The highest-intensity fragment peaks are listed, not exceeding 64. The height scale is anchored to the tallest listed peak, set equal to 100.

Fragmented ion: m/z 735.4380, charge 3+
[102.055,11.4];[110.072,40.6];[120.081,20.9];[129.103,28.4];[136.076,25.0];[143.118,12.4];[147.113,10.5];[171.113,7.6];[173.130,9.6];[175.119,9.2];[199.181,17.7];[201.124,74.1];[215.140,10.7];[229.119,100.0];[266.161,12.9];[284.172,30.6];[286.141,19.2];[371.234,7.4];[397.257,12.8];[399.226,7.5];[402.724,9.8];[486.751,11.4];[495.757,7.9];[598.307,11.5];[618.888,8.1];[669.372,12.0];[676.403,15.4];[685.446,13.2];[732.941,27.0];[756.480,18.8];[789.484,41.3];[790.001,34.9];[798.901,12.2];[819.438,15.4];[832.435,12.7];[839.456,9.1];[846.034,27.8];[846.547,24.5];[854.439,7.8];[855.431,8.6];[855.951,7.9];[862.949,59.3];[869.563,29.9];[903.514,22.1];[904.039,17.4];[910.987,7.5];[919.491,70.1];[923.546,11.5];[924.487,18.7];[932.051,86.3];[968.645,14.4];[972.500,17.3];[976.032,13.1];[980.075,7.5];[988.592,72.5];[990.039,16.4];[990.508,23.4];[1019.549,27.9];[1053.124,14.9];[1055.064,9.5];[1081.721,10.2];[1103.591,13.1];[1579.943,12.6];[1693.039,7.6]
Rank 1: VEIGDILLDRPQVFLVLHK
Match confidence: 0.99
Modifications: none
Calculated mass: 2203.2729 Da
Bond coverage: 13 of 18
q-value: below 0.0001
From protein: DUF748 domain-containing protein (DVU_0961, Q72DG8)
Position in protein: 847-865
Organism: Nitratidesulfovibrio vulgaris
Stretches of unproven order: R10-V13, F14-V16
Matched peaks: y1 147.113 | y2 284.172 | y3 397.257 | y6 756.480 | y10^2 618.888 | y11^2 676.403 | y12^2 732.941 | y13^2 789.484 | y14^2 846.034 | y16^2 932.051 | y17^2 988.592 | y18^2 1053.124 | b2 229.119 | b4 399.226 | y1-H2O 129.103 | y2-H2O 266.161 | y16-NH3^2 923.546 | y17-NH3^2 980.075 | a2 201.124 | int IG-CO 143.118 | int IG 171.113 | int IGD 286.141 | imm(E) 102.055 | imm(H) 110.072 | imm(F) 120.081

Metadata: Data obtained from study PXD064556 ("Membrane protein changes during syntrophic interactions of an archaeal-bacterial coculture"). The study covers Nitratidesulfovibrio vulgaris str. Hildenborough and Methanococcus maripaludis S2. Proteolytic enzyme: trypsin. Measured on Orbitrap Exploris 480 (HCD).